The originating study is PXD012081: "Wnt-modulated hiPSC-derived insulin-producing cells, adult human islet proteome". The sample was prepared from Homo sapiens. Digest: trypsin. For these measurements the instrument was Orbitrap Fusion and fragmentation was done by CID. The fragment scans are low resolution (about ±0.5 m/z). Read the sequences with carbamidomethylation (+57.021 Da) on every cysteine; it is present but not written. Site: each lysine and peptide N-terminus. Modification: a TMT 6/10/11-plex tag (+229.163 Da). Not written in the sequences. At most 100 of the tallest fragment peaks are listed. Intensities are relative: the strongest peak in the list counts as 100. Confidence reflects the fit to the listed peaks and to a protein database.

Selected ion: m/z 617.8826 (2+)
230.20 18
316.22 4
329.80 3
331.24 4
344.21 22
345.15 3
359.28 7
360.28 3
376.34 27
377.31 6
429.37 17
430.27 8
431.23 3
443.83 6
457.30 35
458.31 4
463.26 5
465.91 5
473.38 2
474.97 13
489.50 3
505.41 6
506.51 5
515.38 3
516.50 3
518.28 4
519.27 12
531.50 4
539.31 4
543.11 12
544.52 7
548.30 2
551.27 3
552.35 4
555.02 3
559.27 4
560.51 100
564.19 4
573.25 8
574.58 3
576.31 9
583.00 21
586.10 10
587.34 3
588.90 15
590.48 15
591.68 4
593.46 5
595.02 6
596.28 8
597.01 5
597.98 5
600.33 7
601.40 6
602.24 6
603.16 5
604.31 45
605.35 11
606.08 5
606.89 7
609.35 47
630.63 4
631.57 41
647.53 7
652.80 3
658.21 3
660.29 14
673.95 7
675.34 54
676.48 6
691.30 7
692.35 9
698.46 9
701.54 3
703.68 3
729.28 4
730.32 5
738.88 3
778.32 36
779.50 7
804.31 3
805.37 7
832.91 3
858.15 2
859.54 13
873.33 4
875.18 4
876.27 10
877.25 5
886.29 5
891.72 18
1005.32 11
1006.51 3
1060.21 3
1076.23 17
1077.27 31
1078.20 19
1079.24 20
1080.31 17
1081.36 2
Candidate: NLFAPSK
Confidence: high, 99%
Alternative assignments: n/a
Mods: only the fixed ones; Formula: C52[13C]8H97N11[15N]2O14; Calculated monoisotopic mass: 1233.7487 Da; Precursor error: +1.6 ppm; Backbone bonds with an ion: 6 of 6; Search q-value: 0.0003; Taxon: Homo sapiens; Observed mass: 1233.751 Da; Order not fixed by the main ion series: none
Explained peaks: 344.21 [b1]; 359.28 [y1-NH3]; 360.28 [y1-NH3 isotope]; 376.34 [y1]; 377.31 [y1 isotope]; 429.37 [a2]; 457.30 [b2]; 458.31 [b2 isotope]; 463.26 [y2]; 560.51 [y3]; 576.31 [a3]; 604.31 [b3]; 605.35 [b3 isotope]; 631.57 [y4]; 675.34 [b4]; 676.48 [b4 isotope]; 778.32 [y5]; 779.50 [y5 isotope]; 859.54 [b6]; 891.72 [y6]